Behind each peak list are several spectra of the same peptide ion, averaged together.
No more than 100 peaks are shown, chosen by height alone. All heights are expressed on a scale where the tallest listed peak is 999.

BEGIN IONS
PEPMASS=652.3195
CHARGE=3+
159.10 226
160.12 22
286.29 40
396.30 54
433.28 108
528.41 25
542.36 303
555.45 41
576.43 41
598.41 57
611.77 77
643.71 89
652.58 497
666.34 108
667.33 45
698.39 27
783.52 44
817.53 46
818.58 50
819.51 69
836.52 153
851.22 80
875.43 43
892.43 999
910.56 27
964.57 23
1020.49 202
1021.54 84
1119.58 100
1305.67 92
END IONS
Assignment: HVQTAIWVKPEDESC[Carbamidomethyl]R
ID confidence: 90%
Elemental formula: C84H131N25O27S
Monoisotopic mass: 1953.9367 Da
Matched intensity: 60%
Backbone bonds with an ion: 5 of 15
Residues whose order the peaks leave open: H1-I6, P10-E11, D12-R16
Assignments:
* 159.10 = imm(W)
* 666.34 = y5
* 667.33 = y5 iso1
* 818.58 = b7-H2O
* 819.51 = b7-NH3
* 836.52 = b7
* 851.22 = y14-H2O^2
* 875.43 = y7-NH3
* 892.43 = y7
* 1020.49 = y8
* 1021.54 = y8 iso1
* 1119.58 = y9
* 1305.67 = y10

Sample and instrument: Sample organism: Zea mays. The technique used to fragment the peptides was HCD. MS2 resolution: low (0.5 m/z tolerance).